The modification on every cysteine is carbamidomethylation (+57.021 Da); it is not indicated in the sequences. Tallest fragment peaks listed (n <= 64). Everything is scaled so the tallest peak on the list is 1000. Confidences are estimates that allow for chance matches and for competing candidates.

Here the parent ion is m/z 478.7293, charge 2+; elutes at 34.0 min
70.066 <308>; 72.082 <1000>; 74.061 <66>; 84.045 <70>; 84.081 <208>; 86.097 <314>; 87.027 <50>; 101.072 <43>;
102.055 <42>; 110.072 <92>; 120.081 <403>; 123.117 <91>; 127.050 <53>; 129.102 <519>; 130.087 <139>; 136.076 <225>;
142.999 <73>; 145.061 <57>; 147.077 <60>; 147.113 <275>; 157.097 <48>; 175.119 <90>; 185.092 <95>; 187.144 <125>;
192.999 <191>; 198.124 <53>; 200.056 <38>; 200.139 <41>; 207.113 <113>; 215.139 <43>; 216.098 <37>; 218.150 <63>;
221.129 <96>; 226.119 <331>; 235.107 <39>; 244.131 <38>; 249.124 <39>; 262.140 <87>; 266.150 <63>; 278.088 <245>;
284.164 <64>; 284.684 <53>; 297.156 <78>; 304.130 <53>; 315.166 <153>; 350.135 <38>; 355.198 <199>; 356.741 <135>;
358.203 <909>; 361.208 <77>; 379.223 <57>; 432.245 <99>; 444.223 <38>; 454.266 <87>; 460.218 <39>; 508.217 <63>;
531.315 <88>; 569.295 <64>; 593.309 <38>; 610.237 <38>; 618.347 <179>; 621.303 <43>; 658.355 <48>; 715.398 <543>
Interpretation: FSTLDAM[+15.9949]R (0.90)
Monoisotopic mass: 955.4433 Da
Precursor error: +0.8 ppm
Bond coverage: 4 of 7
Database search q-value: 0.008
Source protein: PX domain-containing protein (Esi_0041_0139, D8LMX4)
Position in protein: 24-31
Organism: Ectocarpus siliculosus
Neutral mass: 955.444 Da
Fragment ions: y1 175.12, y4 508.22, y5 621.30, b2 235.11, y4-CH4SO 444.22, y6-CH4SO 658.36, a2 207.11, immonium T 74.06, immonium L/I 86.10, immonium F 120.08

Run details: The sample under study is from Ectocarpus siliculosus. Protease for the digest: trypsin. Instrument: Q Exactive HF-X, HCD.